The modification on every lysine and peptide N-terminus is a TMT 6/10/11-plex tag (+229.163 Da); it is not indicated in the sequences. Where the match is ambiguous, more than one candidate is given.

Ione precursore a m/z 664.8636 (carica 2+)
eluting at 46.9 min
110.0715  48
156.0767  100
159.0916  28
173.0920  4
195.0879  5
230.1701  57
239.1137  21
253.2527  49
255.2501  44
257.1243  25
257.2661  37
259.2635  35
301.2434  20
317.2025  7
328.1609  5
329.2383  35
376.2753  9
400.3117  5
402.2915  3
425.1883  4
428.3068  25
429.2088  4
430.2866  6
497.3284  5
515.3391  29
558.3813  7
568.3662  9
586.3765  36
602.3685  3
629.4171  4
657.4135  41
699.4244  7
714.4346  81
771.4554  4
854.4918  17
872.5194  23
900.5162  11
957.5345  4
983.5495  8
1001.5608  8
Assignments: 156.0767: y1 +H, 257.1243: y2 +T, 328.1609: y3 +A, 429.2088: y4 +T, 329.2383: b1 +V, 428.3068: b2 +V, 515.3391: b3 +S, 586.3765: b4 +A, 657.4135: b5 +A, 714.4346: b6 +G, 900.5162: b7 +W, 1001.5608: b8 +T, 239.1137: y2-H2O, 497.3284: b3-H2O, 568.3662: b4-H2O, 983.5495: b8-H2O, 301.2434: a1, 400.3117: a2, 558.3813: a4, 629.4171: a5, 872.5194: a7, 173.0920: int(TA), 110.0715: imm. H, 159.0916: imm. W, 230.1701: tag ion
Shortlist:
1. VVSAAGWTATH	99%
PTMs: only the fixed ones | Calculated mass: 1327.7087 Da | Share of listed intensity explained: 73% | Bond coverage: 10 of 10 | Source protein: Seed biotin-containing protein SBP65 (KIW84_057599, A0A9D4X1H4) | Location: 389-399 | Species: Pisum sativum | Measured neutral mass: 1327.713 Da | Peptide ends: one end was not made by the enzyme

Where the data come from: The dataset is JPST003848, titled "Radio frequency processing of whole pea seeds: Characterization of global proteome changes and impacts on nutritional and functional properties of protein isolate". Sample origin: Lathyrus oleraceus subsp. oleraceus. Yellow pea seeds were treated with radio frequency processing and the protein isolate was analysed by TMT-labelled global proteomics. Runs are fractions of two TMT plexes; the mixed conditions are labelled within each run. Sample conditions: material: seed protein isolate. Enzyme: trypsin. Instrument: Q Exactive.